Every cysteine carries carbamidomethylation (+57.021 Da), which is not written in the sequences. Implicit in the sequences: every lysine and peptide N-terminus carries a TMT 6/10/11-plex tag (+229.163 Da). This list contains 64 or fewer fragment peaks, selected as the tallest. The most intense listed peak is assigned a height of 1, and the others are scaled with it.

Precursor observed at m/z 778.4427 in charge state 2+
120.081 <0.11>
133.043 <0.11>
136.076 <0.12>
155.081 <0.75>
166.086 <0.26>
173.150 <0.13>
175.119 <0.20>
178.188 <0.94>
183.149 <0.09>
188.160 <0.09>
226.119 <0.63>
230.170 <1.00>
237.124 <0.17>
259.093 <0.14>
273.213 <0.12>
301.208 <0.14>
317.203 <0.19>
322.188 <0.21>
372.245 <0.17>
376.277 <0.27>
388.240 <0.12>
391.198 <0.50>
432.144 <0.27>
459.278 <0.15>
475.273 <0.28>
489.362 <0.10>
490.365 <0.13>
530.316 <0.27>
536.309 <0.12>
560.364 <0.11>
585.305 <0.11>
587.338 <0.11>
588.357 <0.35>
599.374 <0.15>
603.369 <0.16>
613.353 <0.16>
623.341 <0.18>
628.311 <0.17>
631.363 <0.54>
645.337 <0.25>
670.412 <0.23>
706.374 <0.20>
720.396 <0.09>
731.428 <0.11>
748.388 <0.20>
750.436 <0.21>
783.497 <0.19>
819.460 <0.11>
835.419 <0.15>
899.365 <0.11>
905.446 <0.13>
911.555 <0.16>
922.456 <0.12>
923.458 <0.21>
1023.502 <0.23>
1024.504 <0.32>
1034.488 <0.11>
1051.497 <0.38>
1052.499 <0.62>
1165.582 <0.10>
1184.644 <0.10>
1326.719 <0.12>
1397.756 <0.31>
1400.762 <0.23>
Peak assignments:
y1 +R	175.12
y2 +F	322.19
y5 +PPE	645.34
y10	1184.64
b1 +A	301.21
b2 +A	372.25
b4 +LN	599.37
b5 +A	670.41
b6 +L	783.50
b7 +Q	911.56
y5-NH3	628.31
a1	273.21
imm(F)	120.08
cleaved tag	230.17
Candidate sequences:
1. AALNALQPPEFR: 0.90
Modifications: only the fixed ones; Monoisotopic mass: 1554.8721 Da; Precursor mass error: -0.8 ppm; Measured neutral mass: 1554.871 Da; Order not shown by the fragments: L3-N4, P8-E10

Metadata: In terms of species, the sample is from Homo sapiens. The enzyme used for digestion was trypsin. Instrument: Q Exactive, HCD.